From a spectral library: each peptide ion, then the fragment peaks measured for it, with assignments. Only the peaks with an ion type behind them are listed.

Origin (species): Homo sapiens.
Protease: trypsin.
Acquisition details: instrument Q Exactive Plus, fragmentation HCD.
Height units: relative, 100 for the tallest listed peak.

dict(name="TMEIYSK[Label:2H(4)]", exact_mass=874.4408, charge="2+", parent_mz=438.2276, x=[104.05, 133.13, 134.11, 136.08, 151.14, 205.10, 233.10, 238.17, 401.23, 514.32, 643.36, 774.40], rel=[16, 42, 21, 27, 74, 100, 30, 49, 44, 20, 56, 23], annotation=["imm M", "y(1)-H2O", "y(1)-NH3", "imm Y", "y(1)", "a(2)", "b(2)", "y(2)", "y(3)", "y(4)", "y(5)", "y(6)"])
Conf.: 99%

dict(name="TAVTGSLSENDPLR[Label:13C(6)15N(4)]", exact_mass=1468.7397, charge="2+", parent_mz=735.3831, x=[159.08, 173.09, 173.13, 185.13, 201.12, 228.10, 246.11, 272.16, 355.20, 373.21, 395.26, 499.25, 510.29, 624.33, 717.37, 753.38, 840.41, 953.49, 1040.53, 1079.54, 1097.55, 1180.59, 1181.57, 1198.60, 1297.66], rel=[4, 100, 11, 11, 23, 5, 7, 26, 6, 9, 70, 5, 5, 12, 9, 15, 67, 28, 29, 7, 77, 8, 6, 96, 16], annotation=["internal TG", "b(2)", "internal VT-CO", "y(1)", "internal VT", "internal TGS-H2O", "internal TGS", "b(3)", "b(4)-H2O", "b(4)", "y(3)", "b(6)-H2O", "y(4)", "y(5)", "b(8)", "y(6)", "y(7)", "y(8)", "y(9)", "y(10)-H2O", "y(10)", "y(11)-H2O", "y(11)-NH3", "y(11)", "y(12)"])
Conf.: 99%

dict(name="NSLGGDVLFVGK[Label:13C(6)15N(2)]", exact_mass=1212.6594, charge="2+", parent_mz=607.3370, x=[137.12, 173.13, 174.09, 184.07, 201.12, 202.08, 212.15, 297.16, 311.22, 315.17, 329.14, 458.29, 842.49, 899.51, 1012.60], rel=[12, 32, 59, 20, 11, 69, 43, 31, 39, 34, 16, 38, 16, 100, 26], annotation=["y(1)-H2O", "internal SL-CO", "a(2)", "b(2)-H2O", "internal SL", "b(2)", "y(2)", "b(3)-H2O", "y(3)", "b(3)", "internal GGDV", "y(4)", "y(8)", "y(9)", "y(10)"])
Conf.: 99%